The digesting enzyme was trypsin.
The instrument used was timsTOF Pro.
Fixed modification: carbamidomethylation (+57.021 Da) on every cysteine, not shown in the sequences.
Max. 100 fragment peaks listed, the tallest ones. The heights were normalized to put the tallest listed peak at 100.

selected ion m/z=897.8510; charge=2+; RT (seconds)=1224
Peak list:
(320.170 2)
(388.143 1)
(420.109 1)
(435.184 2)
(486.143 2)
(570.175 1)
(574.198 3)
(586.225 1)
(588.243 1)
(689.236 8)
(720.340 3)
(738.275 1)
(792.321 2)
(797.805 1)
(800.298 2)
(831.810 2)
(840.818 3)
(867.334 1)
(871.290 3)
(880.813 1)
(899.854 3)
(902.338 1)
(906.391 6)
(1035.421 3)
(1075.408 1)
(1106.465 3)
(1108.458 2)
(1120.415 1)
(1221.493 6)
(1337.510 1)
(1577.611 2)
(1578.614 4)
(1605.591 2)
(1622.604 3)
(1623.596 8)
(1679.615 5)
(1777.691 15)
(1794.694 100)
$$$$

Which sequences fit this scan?
DTGNDADAEGEREDFGP
Confidence in the match: 99%

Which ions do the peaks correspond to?
p+	1794.694
b7+	689.236
y8+	906.391
y11+	1221.493
b16+	1679.615
y15+	1578.614
y10+	1106.465
b6+	574.198
y9+	1035.421
b15+	1622.604
b9-H2O+	871.290
b15-NH3+	1605.591
b16-NH3++	831.810
y4+	435.184
b5-NH3+	486.143
b4+	388.143
b14++	738.275

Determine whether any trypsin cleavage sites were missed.
Missed after R12; count 1.

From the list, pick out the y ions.
y4, y8, y9, y10, y11 and y15.

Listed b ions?
b4, b6, b7, b14, b15 and b16.

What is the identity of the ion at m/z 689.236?
Identity of m/z 689.236: b7+ - the first 7 residues (DTGNDAD), charge 1+.